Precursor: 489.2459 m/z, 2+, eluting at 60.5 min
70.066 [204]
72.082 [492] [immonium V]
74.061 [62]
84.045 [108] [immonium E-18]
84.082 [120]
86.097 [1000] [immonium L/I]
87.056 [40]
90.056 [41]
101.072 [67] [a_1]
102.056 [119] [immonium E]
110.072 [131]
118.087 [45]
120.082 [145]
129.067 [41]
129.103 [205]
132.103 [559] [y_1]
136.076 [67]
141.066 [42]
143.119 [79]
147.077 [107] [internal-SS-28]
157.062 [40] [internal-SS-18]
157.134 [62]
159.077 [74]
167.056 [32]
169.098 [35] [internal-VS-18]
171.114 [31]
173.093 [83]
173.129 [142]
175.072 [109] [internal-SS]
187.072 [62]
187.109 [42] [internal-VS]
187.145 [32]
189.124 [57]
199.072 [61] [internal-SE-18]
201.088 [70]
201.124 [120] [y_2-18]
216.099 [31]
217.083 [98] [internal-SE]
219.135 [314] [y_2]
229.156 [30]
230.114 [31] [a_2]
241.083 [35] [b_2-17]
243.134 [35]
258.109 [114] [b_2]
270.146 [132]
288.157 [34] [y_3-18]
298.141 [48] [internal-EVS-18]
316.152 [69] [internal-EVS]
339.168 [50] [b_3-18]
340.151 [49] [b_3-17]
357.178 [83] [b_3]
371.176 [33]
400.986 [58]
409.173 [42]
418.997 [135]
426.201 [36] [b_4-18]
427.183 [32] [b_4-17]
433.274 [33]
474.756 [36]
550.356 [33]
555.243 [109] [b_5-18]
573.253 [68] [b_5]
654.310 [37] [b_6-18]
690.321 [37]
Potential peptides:
* QEVSEVSSL [99%]
Chemical formula: C40H68N10O18 | Calculated monoisotopic mass: 976.4713 Da | Share of listed intensity explained: 62% | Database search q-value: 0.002 | Species: Homo sapiens | Precursor neutral mass: 976.477 Da

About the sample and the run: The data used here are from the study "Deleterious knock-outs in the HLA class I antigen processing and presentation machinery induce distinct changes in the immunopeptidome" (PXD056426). The sample is from Homo sapiens. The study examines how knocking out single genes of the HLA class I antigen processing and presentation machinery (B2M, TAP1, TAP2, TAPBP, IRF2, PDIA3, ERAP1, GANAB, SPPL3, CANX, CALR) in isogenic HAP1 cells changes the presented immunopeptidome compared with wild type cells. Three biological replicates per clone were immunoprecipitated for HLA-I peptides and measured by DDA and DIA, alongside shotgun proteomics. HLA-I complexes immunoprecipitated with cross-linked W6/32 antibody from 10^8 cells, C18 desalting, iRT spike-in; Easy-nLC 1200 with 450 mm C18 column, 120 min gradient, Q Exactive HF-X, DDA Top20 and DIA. These peptides were analyzed without prior protease digestion. Peptides were fragmented with HCD.